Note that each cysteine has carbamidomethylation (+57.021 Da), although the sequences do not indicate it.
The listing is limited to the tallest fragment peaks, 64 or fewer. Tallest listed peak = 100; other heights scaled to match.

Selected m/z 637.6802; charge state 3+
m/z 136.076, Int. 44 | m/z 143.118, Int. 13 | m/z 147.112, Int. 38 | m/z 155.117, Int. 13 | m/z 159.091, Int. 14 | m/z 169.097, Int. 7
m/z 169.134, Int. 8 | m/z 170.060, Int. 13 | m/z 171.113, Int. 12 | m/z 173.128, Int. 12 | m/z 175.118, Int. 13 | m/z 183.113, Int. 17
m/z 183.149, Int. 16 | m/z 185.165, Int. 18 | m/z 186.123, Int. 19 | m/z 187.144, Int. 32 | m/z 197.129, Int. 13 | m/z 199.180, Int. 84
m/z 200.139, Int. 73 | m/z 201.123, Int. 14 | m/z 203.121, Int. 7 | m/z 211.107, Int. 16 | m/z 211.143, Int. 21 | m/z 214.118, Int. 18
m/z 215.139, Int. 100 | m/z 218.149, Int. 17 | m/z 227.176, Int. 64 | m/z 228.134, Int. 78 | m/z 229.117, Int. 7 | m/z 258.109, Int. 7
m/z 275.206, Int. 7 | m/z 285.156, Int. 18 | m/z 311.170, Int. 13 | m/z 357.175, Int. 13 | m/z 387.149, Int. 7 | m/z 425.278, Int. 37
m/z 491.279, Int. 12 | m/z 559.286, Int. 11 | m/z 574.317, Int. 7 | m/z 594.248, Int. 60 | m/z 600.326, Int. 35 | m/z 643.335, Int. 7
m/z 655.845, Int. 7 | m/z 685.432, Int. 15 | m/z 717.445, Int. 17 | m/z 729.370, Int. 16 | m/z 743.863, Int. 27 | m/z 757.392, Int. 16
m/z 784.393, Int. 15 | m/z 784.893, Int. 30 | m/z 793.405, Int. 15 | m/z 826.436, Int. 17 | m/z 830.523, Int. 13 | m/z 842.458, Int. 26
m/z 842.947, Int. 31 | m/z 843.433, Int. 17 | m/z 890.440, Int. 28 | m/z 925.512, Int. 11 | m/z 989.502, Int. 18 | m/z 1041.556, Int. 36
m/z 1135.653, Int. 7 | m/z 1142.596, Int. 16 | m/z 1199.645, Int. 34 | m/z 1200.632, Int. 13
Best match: LLVQEEPIVAM(ox)LSHSTK
Conf.: 99%
Other possibilities: none
Chemical formula: C84H143N21O27S | Monoisotopic mass: 1910.0183 Da | Precursor error: +0.2 ppm | Backbone bonds with an ion: 8 of 16 | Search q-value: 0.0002 | Measured neutral mass: 1910.019 Da | Order not shown by the fragments: P7-I8, A10-L12, S13-T16
Assignments: 147.112: y1; 199.180: a2; 227.176: b2; 357.175: int VQE; 387.149: int QEE; 559.286: y5; 600.326: y11(2+); 655.845: y12-H2O(2+); 729.370: y13(2+); 784.393: y14-H2O(2+); 784.893: y14-NH3(2+); 793.405: y14(2+); 842.947: y15(2+); 890.440: y8; 925.512: y9-CH4SO; 989.502: y9; 1135.653: y11-CH4SO; 1199.645: y11

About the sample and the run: Protease: trypsin.